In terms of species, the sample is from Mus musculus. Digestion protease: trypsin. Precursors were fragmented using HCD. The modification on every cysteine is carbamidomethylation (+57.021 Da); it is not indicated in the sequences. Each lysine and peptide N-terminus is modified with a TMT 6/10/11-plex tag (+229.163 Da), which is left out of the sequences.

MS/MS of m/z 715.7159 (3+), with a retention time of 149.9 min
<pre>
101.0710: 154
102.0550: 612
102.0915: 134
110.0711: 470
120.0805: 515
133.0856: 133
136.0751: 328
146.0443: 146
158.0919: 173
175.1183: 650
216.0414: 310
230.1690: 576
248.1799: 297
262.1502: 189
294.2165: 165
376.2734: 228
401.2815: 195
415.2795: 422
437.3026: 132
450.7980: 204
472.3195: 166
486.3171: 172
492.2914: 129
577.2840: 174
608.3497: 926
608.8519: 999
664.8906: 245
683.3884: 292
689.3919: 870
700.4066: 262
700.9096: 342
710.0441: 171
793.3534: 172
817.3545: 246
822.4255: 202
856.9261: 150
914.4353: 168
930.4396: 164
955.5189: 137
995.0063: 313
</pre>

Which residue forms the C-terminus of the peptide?
R (arginine).

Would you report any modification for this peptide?
Yes. To report: phosphorylation on Y10.

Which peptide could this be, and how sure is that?
1. KLEAAEDIAY(ph)QLSR [almost certain]

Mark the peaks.
101.0710 (Imm-Q); 102.0550 (Imm-E); 136.0751 (Imm-Y); 158.0919 (y1-NH3); 175.1183 (y1); 216.0414 (Imm-Y(ph)); 230.1690 (whole tag); 262.1502 (y2); 294.2165 (b1++); 415.2795 (b3++); 450.7980 (b4++); 486.3171 (b5++); 608.3497 (b7++); 608.8519 (b7++ isotope); 664.8906 (b8++); 700.4066 (b9++); 700.9096 (b9++ isotope); 710.0441 (prec-NH3+++); 817.3545 (y6); 930.4396 (y7)

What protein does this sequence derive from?
Prohibitin 1 (Phb1, P67778), residues 240 to 253 (other genes whose proteins hold it: 1).

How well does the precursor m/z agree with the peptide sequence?
A theoretical m/z of 715.7168 puts the error at -1.2 ppm.